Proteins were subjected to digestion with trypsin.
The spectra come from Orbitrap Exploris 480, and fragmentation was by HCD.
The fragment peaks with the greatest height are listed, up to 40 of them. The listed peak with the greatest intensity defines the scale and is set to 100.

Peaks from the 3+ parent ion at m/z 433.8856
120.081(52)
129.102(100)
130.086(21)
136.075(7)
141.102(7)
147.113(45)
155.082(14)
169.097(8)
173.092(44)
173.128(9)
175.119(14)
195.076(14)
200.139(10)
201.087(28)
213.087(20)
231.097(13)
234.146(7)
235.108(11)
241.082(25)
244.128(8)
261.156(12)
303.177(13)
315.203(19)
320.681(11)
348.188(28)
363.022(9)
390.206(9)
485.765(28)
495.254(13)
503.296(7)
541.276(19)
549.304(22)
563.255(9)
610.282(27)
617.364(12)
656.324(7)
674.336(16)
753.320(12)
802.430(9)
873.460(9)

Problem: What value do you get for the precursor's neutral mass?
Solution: Taking the proton mass 1.00728 off the m/z and then multiplying by 3 gives 1298.635 Da.

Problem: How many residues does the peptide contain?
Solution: Its length is 12 residues.

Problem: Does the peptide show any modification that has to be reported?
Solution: No modification to report.

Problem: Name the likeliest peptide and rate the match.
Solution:
- AEEPAKTEEPAK - firm, 99%

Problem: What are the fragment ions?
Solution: 129.102 (y1-H2O); 130.086 (y1-NH3); 147.113 (y1); 173.092 (a2); 200.139 (y2-H2O); 201.087 (b2); 315.203 (y3); 485.765 (y9 2+); 541.276 (y10-H2O 2+); 656.324 (y6-H2O); 674.336 (y6); 802.430 (y7); 873.460 (y8)

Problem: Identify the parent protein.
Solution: Plasma membrane-associated cation-binding protein 1 (PCAP1, Q96262), residues 146 to 157; it is shared, with other genes numbering 2.